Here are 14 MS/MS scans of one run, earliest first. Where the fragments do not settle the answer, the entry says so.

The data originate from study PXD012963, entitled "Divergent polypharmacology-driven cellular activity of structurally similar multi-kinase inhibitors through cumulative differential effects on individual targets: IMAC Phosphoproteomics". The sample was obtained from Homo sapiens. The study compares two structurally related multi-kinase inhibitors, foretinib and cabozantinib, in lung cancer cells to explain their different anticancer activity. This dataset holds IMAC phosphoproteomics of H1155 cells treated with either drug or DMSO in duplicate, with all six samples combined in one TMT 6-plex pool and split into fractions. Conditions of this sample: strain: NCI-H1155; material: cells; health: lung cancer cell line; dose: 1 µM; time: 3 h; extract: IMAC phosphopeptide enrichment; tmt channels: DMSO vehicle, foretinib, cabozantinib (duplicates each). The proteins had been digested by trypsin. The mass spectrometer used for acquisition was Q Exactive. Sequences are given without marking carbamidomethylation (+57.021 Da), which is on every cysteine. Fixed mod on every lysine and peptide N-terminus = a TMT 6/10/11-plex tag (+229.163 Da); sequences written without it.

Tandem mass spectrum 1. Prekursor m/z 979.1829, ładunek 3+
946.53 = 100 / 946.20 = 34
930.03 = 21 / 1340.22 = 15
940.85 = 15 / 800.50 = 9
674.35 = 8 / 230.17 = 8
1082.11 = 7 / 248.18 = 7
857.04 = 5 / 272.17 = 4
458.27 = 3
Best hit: KKEIQNGNLHES[+79.9663]DSESVPR as its M+1 isotope (0.85)
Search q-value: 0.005
Neutral mass: 2934.527 Da (M+1 peak)
Interpreted peaks:
946.53 = 100 = ? / 946.20 = 34 = ?
930.03 = 21 = ? / 1340.22 = 15 = ?
940.85 = 15 = ? / 800.50 = 9 = b8++
674.35 = 8 = y6 / 230.17 = 8 = tag ion
1082.11 = 7 = b13-H3PO4++ / 248.18 = 7 = ?
857.04 = 5 = b9++ / 272.17 = 4 = y2
458.27 = 3 = y4

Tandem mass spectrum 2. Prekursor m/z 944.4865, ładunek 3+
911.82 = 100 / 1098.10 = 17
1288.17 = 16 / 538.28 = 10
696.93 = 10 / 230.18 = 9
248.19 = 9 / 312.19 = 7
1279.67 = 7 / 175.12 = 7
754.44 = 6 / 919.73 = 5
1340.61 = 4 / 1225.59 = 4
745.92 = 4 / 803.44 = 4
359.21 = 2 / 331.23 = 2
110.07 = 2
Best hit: ETGLSYTEDDKKAS[+79.9663]PEHR as its M+1 isotope (0.90)
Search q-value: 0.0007
Neutral mass: 2830.438 Da (M+1 peak)
Interpreted peaks:
911.82 = 100 = ? / 1098.10 = 17 = b14-H3PO4++
1288.17 = 16 = ? / 538.28 = 10 = y4
696.93 = 10 = y8-H3PO4++ / 230.18 = 9 = ?
248.19 = 9 = ? / 312.19 = 7 = ?
1279.67 = 7 = b17-H3PO4++ / 175.12 = 7 = y1
754.44 = 6 = y9-H3PO4++ / 919.73 = 5 = ?
1340.61 = 4 = b10 / 1225.59 = 4 = b9
745.92 = 4 = y8++ / 803.44 = 4 = y9++
359.21 = 2 = b1 / 331.23 = 2 = ?
110.07 = 2 = imm(H)

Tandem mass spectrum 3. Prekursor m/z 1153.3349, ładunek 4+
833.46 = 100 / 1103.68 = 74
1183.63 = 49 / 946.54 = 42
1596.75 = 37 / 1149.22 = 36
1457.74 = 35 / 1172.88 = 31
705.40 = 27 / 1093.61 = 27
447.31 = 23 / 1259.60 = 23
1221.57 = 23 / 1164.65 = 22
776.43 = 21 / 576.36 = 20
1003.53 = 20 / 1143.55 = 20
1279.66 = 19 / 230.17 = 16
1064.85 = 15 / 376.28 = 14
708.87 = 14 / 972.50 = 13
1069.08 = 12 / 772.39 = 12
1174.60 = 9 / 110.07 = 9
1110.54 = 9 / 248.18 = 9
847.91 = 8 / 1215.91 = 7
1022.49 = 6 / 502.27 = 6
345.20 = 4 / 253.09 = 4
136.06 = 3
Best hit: DRVHHEPQLSDKVHNDAQSFDYDHDAFLGAEEAK as its M+2 isotope (0.99)
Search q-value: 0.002
Neutral mass: 4609.310 Da (M+2 peak)
Interpreted peaks:
833.46 = 100 = y6 / 1103.68 = 74 = ?
1183.63 = 49 = b16++ / 946.54 = 42 = y7
1596.75 = 37 = ? / 1149.22 = 36 = ?
1457.74 = 35 = b21++ / 1172.88 = 31 = ?
705.40 = 27 = y4 / 1093.61 = 27 = y8
447.31 = 23 = y2 / 1259.60 = 23 = ?
1221.57 = 23 = ? / 1164.65 = 22 = y9
776.43 = 21 = y5 / 576.36 = 20 = y3
1003.53 = 20 = b6 / 1143.55 = 20 = ?
1279.66 = 19 = y10 / 230.17 = 16 = tag ion
1064.85 = 15 = b23+++ / 376.28 = 14 = y1
708.87 = 14 = y11++ / 972.50 = 13 = ?
1069.08 = 12 = b14++ / 772.39 = 12 = b11++
1174.60 = 9 = b16-H2O++ / 110.07 = 9 = imm(H)
1110.54 = 9 = b24+++ / 248.18 = 9 = ?
847.91 = 8 = y13++ / 1215.91 = 7 = ?
1022.49 = 6 = y16++ / 502.27 = 6 = b6++
345.20 = 4 = b1 / 253.09 = 4 = internal DH
136.06 = 3 = ?

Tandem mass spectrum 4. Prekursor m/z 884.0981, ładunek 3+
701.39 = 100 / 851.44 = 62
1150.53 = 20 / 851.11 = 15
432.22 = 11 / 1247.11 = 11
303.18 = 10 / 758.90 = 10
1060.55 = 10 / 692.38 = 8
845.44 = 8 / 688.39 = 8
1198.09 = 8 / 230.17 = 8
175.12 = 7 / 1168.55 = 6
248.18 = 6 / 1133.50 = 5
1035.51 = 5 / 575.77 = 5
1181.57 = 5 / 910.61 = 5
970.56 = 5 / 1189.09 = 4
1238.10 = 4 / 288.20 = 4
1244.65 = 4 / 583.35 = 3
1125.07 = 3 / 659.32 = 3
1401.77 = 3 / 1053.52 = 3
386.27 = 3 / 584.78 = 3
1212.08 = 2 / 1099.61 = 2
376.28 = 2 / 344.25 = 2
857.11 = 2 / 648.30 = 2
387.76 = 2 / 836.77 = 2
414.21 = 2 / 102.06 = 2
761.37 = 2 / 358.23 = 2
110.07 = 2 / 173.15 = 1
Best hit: RQSSS[+79.9663]YDDPWKITDEQR as its M+1 isotope (0.70) or RQS[+79.9663]SSYDDPWKITDEQR as its M+1 isotope (0.20) or RQSS[+79.9663]SYDDPWKITDEQR as its M+1 isotope (0.10)
The fragments leave the site open.
Neutral mass: 2649.272 Da (M+1 peak)
Interpreted peaks (top candidate):
701.39 = 100 = y9++ / 851.44 = 62 = precursor-H3PO4+++ isotope
1150.53 = 20 = b8-H3PO4 / 851.11 = 15 = precursor-H3PO4+++
432.22 = 11 = y3 / 1247.11 = 11 = ?
303.18 = 10 = y2 / 758.90 = 10 = y10++
1060.55 = 10 = b14-H3PO4++ / 692.38 = 8 = y9-H2O++
845.44 = 8 = ? / 688.39 = 8 = ?
1198.09 = 8 = ? / 230.17 = 8 = tag ion
175.12 = 7 = y1 / 1168.55 = 6 = ?
248.18 = 6 = ? / 1133.50 = 5 = ?
1035.51 = 5 = b7-H3PO4 / 575.77 = 5 = b8-H3PO4++
1181.57 = 5 = ? / 910.61 = 5 = ?
970.56 = 5 = internal PWKITD / 1189.09 = 4 = b16-H3PO4++
1238.10 = 4 = ? / 288.20 = 4 = ?
1244.65 = 4 = ? / 583.35 = 3 = b3-H2O
1125.07 = 3 = b15-H3PO4++ / 659.32 = 3 = ?
1401.77 = 3 = y9 / 1053.52 = 3 = ?
386.27 = 3 = b1 / 584.78 = 3 = ?
1212.08 = 2 = ? / 1099.61 = 2 = ?
376.28 = 2 = ? / 344.25 = 2 = ?
857.11 = 2 = ? / 648.30 = 2 = y5
387.76 = 2 = ? / 836.77 = 2 = ?
414.21 = 2 = y3-H2O / 102.06 = 2 = imm(E)
761.37 = 2 = ? / 358.23 = 2 = ?
110.07 = 2 = ? / 173.15 = 1 = ?

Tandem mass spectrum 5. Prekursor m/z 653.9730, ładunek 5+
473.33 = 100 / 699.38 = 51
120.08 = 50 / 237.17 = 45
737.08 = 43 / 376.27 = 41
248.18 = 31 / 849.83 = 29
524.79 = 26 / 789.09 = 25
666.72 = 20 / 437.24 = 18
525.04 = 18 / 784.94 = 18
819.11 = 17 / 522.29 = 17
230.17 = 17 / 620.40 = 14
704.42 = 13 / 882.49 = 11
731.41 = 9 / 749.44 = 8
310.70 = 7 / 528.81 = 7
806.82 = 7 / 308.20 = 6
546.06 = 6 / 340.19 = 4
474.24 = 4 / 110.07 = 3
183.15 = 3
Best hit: VHRPRS[+79.9663]PILEEKDIPPLEFPK as its M+1 isotope (0.85)
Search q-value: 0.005
Neutral mass: 3264.829 Da (M+1 peak)
Interpreted peaks:
473.33 = 100 = y2 / 699.38 = 51 = b13+++
120.08 = 50 = imm(F) / 237.17 = 45 = y2++
737.08 = 43 = b14+++ / 376.27 = 41 = y1
248.18 = 31 = ? / 849.83 = 29 = ?
524.79 = 26 = ? / 789.09 = 25 = ?
666.72 = 20 = ? / 437.24 = 18 = internal PPLE
525.04 = 18 = ? / 784.94 = 18 = ?
819.11 = 17 = ? / 522.29 = 17 = ?
230.17 = 17 = tag ion / 620.40 = 14 = y3
704.42 = 13 = ? / 882.49 = 11 = b18+++
731.41 = 9 = ? / 749.44 = 8 = y4
310.70 = 7 = y3++ / 528.81 = 7 = y7++
806.82 = 7 = ? / 308.20 = 6 = internal IPP
546.06 = 6 = ? / 340.19 = 4 = internal PLE
474.24 = 4 = ? / 110.07 = 3 = imm(H)
183.15 = 3 = ?

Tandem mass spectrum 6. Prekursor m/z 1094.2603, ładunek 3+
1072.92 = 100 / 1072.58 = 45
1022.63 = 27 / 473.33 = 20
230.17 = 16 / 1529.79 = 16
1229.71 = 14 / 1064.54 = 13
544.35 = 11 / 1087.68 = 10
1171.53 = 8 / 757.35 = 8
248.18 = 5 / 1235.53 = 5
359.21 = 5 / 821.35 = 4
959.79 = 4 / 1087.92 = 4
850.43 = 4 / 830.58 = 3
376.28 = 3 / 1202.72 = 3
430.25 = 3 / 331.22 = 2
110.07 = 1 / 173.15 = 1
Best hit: EAM[+15.9949]EDGEIDGNKVTLDWAKPK as its M+2 isotope (0.90)
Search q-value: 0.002
Neutral mass: 3279.759 Da (M+2 peak)
Interpreted peaks:
1072.92 = 100 = ? / 1072.58 = 45 = ?
1022.63 = 27 = y12++ / 473.33 = 20 = y2
230.17 = 16 = tag ion / 1529.79 = 16 = ?
1229.71 = 14 = y16++ / 1064.54 = 13 = ?
544.35 = 11 = y5++ / 1087.68 = 10 = y5
1171.53 = 8 = b9-CH4SO / 757.35 = 8 = b5-CH4SO
248.18 = 5 = ? / 1235.53 = 5 = b9
359.21 = 5 = b1 / 821.35 = 4 = b5
959.79 = 4 = ? / 1087.92 = 4 = precursor-NH3+++
850.43 = 4 = ? / 830.58 = 3 = y3
376.28 = 3 = y1 / 1202.72 = 3 = y6
430.25 = 3 = b2 / 331.22 = 2 = a1
110.07 = 1 = ? / 173.15 = 1 = ?

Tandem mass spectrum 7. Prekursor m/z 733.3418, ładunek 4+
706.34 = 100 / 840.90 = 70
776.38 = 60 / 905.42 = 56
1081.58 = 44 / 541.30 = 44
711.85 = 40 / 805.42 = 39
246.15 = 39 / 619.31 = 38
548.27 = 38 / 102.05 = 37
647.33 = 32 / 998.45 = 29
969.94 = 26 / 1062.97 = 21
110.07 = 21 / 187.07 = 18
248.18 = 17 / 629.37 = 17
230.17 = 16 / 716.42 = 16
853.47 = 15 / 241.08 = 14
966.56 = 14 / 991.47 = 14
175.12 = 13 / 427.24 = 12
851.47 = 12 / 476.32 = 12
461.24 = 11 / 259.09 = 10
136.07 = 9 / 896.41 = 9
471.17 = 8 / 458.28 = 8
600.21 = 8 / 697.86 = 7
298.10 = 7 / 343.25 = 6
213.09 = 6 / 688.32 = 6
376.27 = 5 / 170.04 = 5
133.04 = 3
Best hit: LLMEHLDPDEEEEEGEVSASTNAR as its M+1 isotope (0.99)
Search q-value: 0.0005
Neutral mass: 2929.338 Da (M+1 peak)
Interpreted peaks:
706.34 = 100 = y7 / 840.90 = 70 = b12++
776.38 = 60 = b11++ / 905.42 = 56 = b13++
1081.58 = 44 = b7 / 541.30 = 44 = b7++
711.85 = 40 = b10++ / 805.42 = 39 = y8
246.15 = 39 = y2 / 619.31 = 38 = y6
548.27 = 38 = y5 / 102.05 = 37 = imm(E)
647.33 = 32 = b9++ / 998.45 = 29 = b15++
969.94 = 26 = b14++ / 1062.97 = 21 = b16++
110.07 = 21 = imm(H) / 187.07 = 18 = internal EG
248.18 = 17 = ? / 629.37 = 17 = ?
230.17 = 16 = tag ion / 716.42 = 16 = b4
853.47 = 15 = b5 / 241.08 = 14 = internal EE-H2O
966.56 = 14 = b6 / 991.47 = 14 = y10
175.12 = 13 = y1 / 427.24 = 12 = b5++
851.47 = 12 = ? / 476.32 = 12 = ?
461.24 = 11 = y4 / 259.09 = 10 = internal EE
136.07 = 9 = ? / 896.41 = 9 = b13-H2O++
471.17 = 8 = internal PDEE / 458.28 = 8 = ?
600.21 = 8 = internal PDEEE / 697.86 = 7 = ?
298.10 = 7 = ? / 343.25 = 6 = b1
213.09 = 6 = internal DP / 688.32 = 6 = ?
376.27 = 5 = ? / 170.04 = 5 = ?
133.04 = 3 = ?

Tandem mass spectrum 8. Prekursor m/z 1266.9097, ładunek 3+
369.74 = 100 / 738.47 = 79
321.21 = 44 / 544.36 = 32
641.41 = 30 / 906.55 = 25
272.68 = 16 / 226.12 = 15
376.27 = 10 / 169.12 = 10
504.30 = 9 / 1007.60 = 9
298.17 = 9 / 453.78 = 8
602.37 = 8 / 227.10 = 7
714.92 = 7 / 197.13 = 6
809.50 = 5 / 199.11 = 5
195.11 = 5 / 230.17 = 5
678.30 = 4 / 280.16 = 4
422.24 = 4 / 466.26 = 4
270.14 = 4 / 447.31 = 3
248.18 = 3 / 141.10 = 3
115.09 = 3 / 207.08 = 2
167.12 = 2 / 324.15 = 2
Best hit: AS[+79.9663]EVGHNLES[+79.9663]PET[+79.9663]PGGGGWTRVEFPPPAPK (0.20) or AS[+79.9663]EVGHNLES[+79.9663]PETPGGGGWT[+79.9663]RVEFPPPAPK (0.10) or ASEVGHNLES[+79.9663]PET[+79.9663]PGGGGWT[+79.9663]RVEFPPPAPK (0.05) or RSPDQCSSQGSMESLEPSGAYPPCHLS[+79.9663]PAK (0.05)
Neutral mass: 3797.707 Da
Interpreted peaks (top candidate):
369.74 = 100 = y5++ / 738.47 = 79 = y5
321.21 = 44 = y4++ / 544.36 = 32 = y3
641.41 = 30 = y4 / 906.55 = 25 = ?
272.68 = 16 = y3++ / 226.12 = 15 = ?
376.27 = 10 = y1 / 169.12 = 10 = ?
504.30 = 9 = ? / 1007.60 = 9 = ?
298.17 = 9 = ? / 453.78 = 8 = ?
602.37 = 8 = ? / 227.10 = 7 = internal PE
714.92 = 7 = ? / 197.13 = 6 = ?
809.50 = 5 = ? / 199.11 = 5 = internal PE-CO
195.11 = 5 = internal PP / 230.17 = 5 = tag ion
678.30 = 4 = b4-H2O / 280.16 = 4 = ?
422.24 = 4 = ? / 466.26 = 4 = ?
270.14 = 4 = ? / 447.31 = 3 = ?
248.18 = 3 = ? / 141.10 = 3 = ?
115.09 = 3 = ? / 207.08 = 2 = ?
167.12 = 2 = internal PP-CO / 324.15 = 2 = ?

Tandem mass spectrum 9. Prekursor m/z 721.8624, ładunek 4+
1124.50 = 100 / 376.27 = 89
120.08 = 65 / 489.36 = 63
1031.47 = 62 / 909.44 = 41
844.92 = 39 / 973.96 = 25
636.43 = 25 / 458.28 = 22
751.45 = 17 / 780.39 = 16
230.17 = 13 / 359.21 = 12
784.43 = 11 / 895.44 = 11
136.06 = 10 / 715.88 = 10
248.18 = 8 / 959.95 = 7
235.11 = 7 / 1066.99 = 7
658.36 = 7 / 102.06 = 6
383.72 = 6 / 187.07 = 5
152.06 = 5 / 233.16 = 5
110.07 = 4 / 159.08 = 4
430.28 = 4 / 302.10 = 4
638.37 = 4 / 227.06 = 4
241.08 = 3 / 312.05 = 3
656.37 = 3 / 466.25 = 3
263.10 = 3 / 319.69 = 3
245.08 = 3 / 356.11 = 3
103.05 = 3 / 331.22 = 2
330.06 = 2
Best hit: EVPTQFLDRDEEEEDADFLK as its M+1 isotope (0.99)
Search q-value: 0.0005
Neutral mass: 2883.420 Da (M+1 peak)
Interpreted peaks:
1124.50 = 100 = b17++ / 376.27 = 89 = y1
120.08 = 65 = imm(F) / 489.36 = 63 = y2
1031.47 = 62 = b15++ / 909.44 = 41 = b13++
844.92 = 39 = b12++ / 973.96 = 25 = b14++
636.43 = 25 = y3 / 458.28 = 22 = b2
751.45 = 17 = y4 / 780.39 = 16 = b11++
230.17 = 13 = tag ion / 359.21 = 12 = b1
784.43 = 11 = b5 / 895.44 = 11 = ?
136.06 = 10 = ? / 715.88 = 10 = b10++
248.18 = 8 = ? / 959.95 = 7 = ?
235.11 = 7 = internal DF-CO / 1066.99 = 7 = b16++
658.36 = 7 = b9++ / 102.06 = 6 = imm(E)
383.72 = 6 = ? / 187.07 = 5 = internal DA
152.06 = 5 = ? / 233.16 = 5 = ?
110.07 = 4 = ? / 159.08 = 4 = internal DA-CO
430.28 = 4 = a2 / 302.10 = 4 = internal DAD
638.37 = 4 = b4-H2O / 227.06 = 4 = internal DE-H2O
241.08 = 3 = ? / 312.05 = 3 = ?
656.37 = 3 = ? / 466.25 = 3 = ?
263.10 = 3 = internal DF / 319.69 = 3 = ?
245.08 = 3 = internal DE / 356.11 = 3 = ?
103.05 = 3 = ? / 331.22 = 2 = a1
330.06 = 2 = ?

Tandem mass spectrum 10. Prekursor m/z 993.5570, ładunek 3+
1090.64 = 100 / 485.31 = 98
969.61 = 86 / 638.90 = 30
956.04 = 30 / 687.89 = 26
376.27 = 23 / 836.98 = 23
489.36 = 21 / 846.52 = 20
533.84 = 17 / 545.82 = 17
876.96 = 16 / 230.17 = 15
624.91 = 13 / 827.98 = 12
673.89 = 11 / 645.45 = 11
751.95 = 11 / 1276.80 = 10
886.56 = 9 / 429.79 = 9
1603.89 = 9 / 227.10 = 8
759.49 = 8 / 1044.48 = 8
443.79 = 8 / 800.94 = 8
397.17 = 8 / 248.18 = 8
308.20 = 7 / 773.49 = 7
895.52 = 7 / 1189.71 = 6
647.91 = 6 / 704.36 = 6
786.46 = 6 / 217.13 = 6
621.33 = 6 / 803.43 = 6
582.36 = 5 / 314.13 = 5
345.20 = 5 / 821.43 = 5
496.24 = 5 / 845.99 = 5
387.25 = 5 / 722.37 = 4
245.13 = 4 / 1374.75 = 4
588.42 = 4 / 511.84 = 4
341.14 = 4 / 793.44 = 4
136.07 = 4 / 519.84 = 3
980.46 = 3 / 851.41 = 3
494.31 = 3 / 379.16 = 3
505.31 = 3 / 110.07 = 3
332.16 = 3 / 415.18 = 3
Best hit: DKAIT[+79.9663]PPLPESTVPFSNGVLK as its M+1 isotope (0.99)
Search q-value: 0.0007
Neutral mass: 2977.649 Da (M+1 peak)
Interpreted peaks:
1090.64 = 100 = y8 / 485.31 = 98 = b5-H3PO4++
969.61 = 86 = b5-H3PO4 / 638.90 = 30 = b8-H3PO4++
956.04 = 30 = y16++ / 687.89 = 26 = b8++
376.27 = 23 = y1 / 836.98 = 23 = ?
489.36 = 21 = y2 / 846.52 = 20 = y6
533.84 = 17 = b6-H3PO4++ / 545.82 = 17 = y8++
876.96 = 16 = ? / 230.17 = 15 = tag ion
624.91 = 13 = ? / 827.98 = 12 = ?
673.89 = 11 = ? / 645.45 = 11 = y4
751.95 = 11 = b10-H3PO4++ / 1276.80 = 10 = b8-H3PO4
886.56 = 9 = ? / 429.79 = 9 = ?
1603.89 = 9 = y13 / 227.10 = 8 = internal PE
759.49 = 8 = y5 / 1044.48 = 8 = ?
443.79 = 8 = b4++ / 800.94 = 8 = b10++
397.17 = 8 = ? / 248.18 = 8 = ?
308.20 = 7 = internal PPL / 773.49 = 7 = b3
895.52 = 7 = b13-H3PO4++ / 1189.71 = 6 = y9
647.91 = 6 = ? / 704.36 = 6 = ?
786.46 = 6 = ? / 217.13 = 6 = internal PF-CO
621.33 = 6 = internal PPLPES / 803.43 = 6 = ?
582.36 = 5 = b7-H3PO4++ / 314.13 = 5 = internal PES
345.20 = 5 = b1 / 821.43 = 5 = ?
496.24 = 5 = ? / 845.99 = 5 = b12-H3PO4++
387.25 = 5 = b3++ / 722.37 = 4 = ?
245.13 = 4 = internal PF / 1374.75 = 4 = ?
588.42 = 4 = y3 / 511.84 = 4 = ?
341.14 = 4 = ? / 793.44 = 4 = y13-H2O++
136.07 = 4 = ? / 519.84 = 3 = ?
980.46 = 3 = ? / 851.41 = 3 = ?
494.31 = 3 = ? / 379.16 = 3 = ?
505.31 = 3 = ? / 110.07 = 3 = ?
332.16 = 3 = internal PFS / 415.18 = 3 = internal PEST

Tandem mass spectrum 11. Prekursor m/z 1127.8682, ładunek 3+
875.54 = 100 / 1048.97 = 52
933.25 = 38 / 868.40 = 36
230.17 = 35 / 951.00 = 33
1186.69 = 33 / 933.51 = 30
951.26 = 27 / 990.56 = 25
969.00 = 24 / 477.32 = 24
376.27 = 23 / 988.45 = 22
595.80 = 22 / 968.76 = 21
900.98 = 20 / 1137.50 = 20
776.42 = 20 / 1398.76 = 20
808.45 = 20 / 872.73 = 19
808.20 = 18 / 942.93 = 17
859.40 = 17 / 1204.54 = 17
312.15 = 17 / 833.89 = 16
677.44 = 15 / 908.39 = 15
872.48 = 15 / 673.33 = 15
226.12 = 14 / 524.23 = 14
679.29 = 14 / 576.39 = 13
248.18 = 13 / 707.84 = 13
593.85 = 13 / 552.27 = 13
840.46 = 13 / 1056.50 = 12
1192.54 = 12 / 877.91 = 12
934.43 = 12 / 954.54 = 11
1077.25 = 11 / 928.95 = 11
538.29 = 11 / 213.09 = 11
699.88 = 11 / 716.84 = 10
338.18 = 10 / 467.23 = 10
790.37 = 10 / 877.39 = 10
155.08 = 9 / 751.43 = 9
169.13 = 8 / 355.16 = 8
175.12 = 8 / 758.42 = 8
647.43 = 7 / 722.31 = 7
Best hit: RQFDEES[+79.9663]LESFSSMPDPVDPTTVTK as its M+1 isotope (0.99)
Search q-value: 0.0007
Neutral mass: 3380.583 Da (M+1 peak)
Interpreted peaks:
875.54 = 100 = y6 / 1048.97 = 52 = b16-H3PO4++
933.25 = 38 = ? / 868.40 = 36 = ?
230.17 = 35 = tag ion / 951.00 = 33 = ?
1186.69 = 33 = y9 / 933.51 = 30 = ?
951.26 = 27 = ? / 990.56 = 25 = y7
969.00 = 24 = ? / 477.32 = 24 = y2
376.27 = 23 = y1 / 988.45 = 22 = ?
595.80 = 22 = ? / 968.76 = 21 = ?
900.98 = 20 = ? / 1137.50 = 20 = ?
776.42 = 20 = b4 / 1398.76 = 20 = y11
808.45 = 20 = ? / 872.73 = 19 = ?
808.20 = 18 = ? / 942.93 = 17 = b14-H3PO4++
859.40 = 17 = ? / 1204.54 = 17 = b19-H3PO4++
312.15 = 17 = internal DPV / 833.89 = 16 = b12-H3PO4++
677.44 = 15 = y4 / 908.39 = 15 = ?
872.48 = 15 = ? / 673.33 = 15 = b9-H3PO4++
226.12 = 14 = ? / 524.23 = 14 = internal PDPVD
679.29 = 14 = ? / 576.39 = 13 = y3
248.18 = 13 = ? / 707.84 = 13 = ?
593.85 = 13 = y9++ / 552.27 = 13 = b7-H3PO4++
840.46 = 13 = ? / 1056.50 = 12 = ?
1192.54 = 12 = ? / 877.91 = 12 = ?
934.43 = 12 = ? / 954.54 = 11 = ?
1077.25 = 11 = ? / 928.95 = 11 = ?
538.29 = 11 = ? / 213.09 = 11 = internal PD
699.88 = 11 = y11++ / 716.84 = 10 = b10-H3PO4++
338.18 = 10 = ? / 467.23 = 10 = ?
790.37 = 10 = b11-H3PO4++ / 877.39 = 10 = ?
155.08 = 9 = ? / 751.43 = 9 = ?
169.13 = 8 = ? / 355.16 = 8 = ?
175.12 = 8 = ? / 758.42 = 8 = ?
647.43 = 7 = ? / 722.31 = 7 = b9++

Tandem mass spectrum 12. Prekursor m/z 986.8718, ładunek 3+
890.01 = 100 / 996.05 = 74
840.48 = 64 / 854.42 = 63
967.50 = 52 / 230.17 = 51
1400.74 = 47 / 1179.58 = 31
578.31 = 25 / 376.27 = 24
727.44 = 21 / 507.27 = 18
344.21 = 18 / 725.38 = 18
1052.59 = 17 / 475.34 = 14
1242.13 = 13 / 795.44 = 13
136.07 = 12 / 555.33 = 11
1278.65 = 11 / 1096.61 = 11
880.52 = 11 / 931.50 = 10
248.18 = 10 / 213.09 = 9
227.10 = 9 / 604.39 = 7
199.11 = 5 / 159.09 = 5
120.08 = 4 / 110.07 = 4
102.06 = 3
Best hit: NYAFEIPDVPEKSEYLEVK as its M+1 isotope (0.99)
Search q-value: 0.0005
Neutral mass: 2957.594 Da (M+1 peak)
Interpreted peaks:
890.01 = 100 = y11++ / 996.05 = 74 = y13++
840.48 = 64 = y10++ / 854.42 = 63 = b5
967.50 = 52 = b6 / 230.17 = 51 = tag ion
1400.74 = 47 = ? / 1179.58 = 31 = b8
578.31 = 25 = b3 / 376.27 = 24 = y1
727.44 = 21 = y8++ / 507.27 = 18 = b2
344.21 = 18 = b1 / 725.38 = 18 = b4
1052.59 = 17 = y14++ / 475.34 = 14 = y2
1242.13 = 13 = b17++ / 795.44 = 13 = ?
136.07 = 12 = imm(Y) / 555.33 = 11 = ?
1278.65 = 11 = b9 / 1096.61 = 11 = y7
880.52 = 11 = y5 / 931.50 = 10 = b12++
248.18 = 10 = ? / 213.09 = 9 = internal PD
227.10 = 9 = internal PE / 604.39 = 7 = y3
199.11 = 5 = internal PE-CO / 159.09 = 5 = ?
120.08 = 4 = imm(F) / 110.07 = 4 = ?
102.06 = 3 = imm(E)

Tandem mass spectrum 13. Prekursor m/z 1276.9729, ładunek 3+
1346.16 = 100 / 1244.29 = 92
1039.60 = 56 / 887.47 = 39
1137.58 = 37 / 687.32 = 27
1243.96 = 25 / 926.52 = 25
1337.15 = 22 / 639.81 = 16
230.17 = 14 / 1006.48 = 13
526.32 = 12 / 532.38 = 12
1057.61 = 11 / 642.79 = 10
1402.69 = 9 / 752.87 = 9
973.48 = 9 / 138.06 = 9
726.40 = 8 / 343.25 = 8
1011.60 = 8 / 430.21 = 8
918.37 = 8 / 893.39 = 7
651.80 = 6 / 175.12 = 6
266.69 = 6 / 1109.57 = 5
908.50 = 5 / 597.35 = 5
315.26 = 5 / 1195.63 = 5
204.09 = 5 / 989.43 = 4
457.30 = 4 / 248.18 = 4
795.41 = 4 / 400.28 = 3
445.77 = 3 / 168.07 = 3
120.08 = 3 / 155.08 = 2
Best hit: LGGS[+79.9663]AESLIPGFQSTQGDAFATTSFSAGTAEKR as its M+1 isotope (0.90)
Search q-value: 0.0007
Neutral mass: 3827.897 Da (M+1 peak)
Interpreted peaks:
1346.16 = 100 = y24++ / 1244.29 = 92 = ?
1039.60 = 56 = b9-H3PO4 / 887.47 = 39 = y15++
1137.58 = 37 = b9 / 687.32 = 27 = ?
1243.96 = 25 = ? / 926.52 = 25 = b8-H3PO4
1337.15 = 22 = y24-H2O++ / 639.81 = 16 = ?
230.17 = 14 = tag ion / 1006.48 = 13 = b8-H2O
526.32 = 12 = b4-H3PO4 / 532.38 = 12 = y2
1057.61 = 11 = ? / 642.79 = 10 = ?
1402.69 = 9 = ? / 752.87 = 9 = ?
973.48 = 9 = ? / 138.06 = 9 = ?
726.40 = 8 = b6-H3PO4 / 343.25 = 8 = b1
1011.60 = 8 = ? / 430.21 = 8 = internal PGFQ
918.37 = 8 = ? / 893.39 = 7 = b7-H2O
651.80 = 6 = ? / 175.12 = 6 = y1
266.69 = 6 = y2++ / 1109.57 = 5 = ?
908.50 = 5 = ? / 597.35 = 5 = b5-H3PO4
315.26 = 5 = a1 / 1195.63 = 5 = ?
204.09 = 5 = ? / 989.43 = 4 = ?
457.30 = 4 = b3 / 248.18 = 4 = ?
795.41 = 4 = ? / 400.28 = 3 = b2
445.77 = 3 = y6++ / 168.07 = 3 = ?
120.08 = 3 = imm(F) / 155.08 = 2 = internal PG

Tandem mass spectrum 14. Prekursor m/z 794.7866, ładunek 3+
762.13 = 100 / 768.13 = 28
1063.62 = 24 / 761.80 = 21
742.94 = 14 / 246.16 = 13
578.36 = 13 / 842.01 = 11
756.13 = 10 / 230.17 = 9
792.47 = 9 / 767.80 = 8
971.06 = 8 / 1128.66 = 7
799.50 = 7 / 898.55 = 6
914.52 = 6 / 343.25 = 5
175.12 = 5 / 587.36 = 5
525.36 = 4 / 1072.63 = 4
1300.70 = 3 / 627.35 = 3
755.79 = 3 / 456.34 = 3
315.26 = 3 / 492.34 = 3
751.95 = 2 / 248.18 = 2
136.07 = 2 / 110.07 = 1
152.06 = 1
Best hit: LLS[+79.9663]TKGDTLDVVLLEAR as its M+1 isotope (0.95)
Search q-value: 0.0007
Neutral mass: 2381.338 Da (M+1 peak)
Interpreted peaks:
762.13 = 100 = precursor-H3PO4+++ isotope / 768.13 = 28 = ?
1063.62 = 24 = b5-H2O / 761.80 = 21 = precursor-H3PO4+++
742.94 = 14 = b10-H3PO4++ / 246.16 = 13 = y2
578.36 = 13 = b7-H3PO4++ / 842.01 = 11 = b12-H3PO4++
756.13 = 10 = ? / 230.17 = 9 = tag ion
792.47 = 9 = b11-H3PO4++ / 767.80 = 8 = ?
971.06 = 8 = y16-H3PO4++ / 1128.66 = 7 = y10
799.50 = 7 = y7 / 898.55 = 6 = b13-H3PO4++
914.52 = 6 = y8 / 343.25 = 5 = b1
175.12 = 5 = y1 / 587.36 = 5 = ?
525.36 = 4 = b3-H3PO4 / 1072.63 = 4 = ?
1300.70 = 3 = y12 / 627.35 = 3 = b7++
755.79 = 3 = ? / 456.34 = 3 = b2
315.26 = 3 = a1 / 492.34 = 3 = b5-H3PO4++
751.95 = 2 = ? / 248.18 = 2 = ?
136.07 = 2 = ? / 110.07 = 1 = ?
152.06 = 1 = ?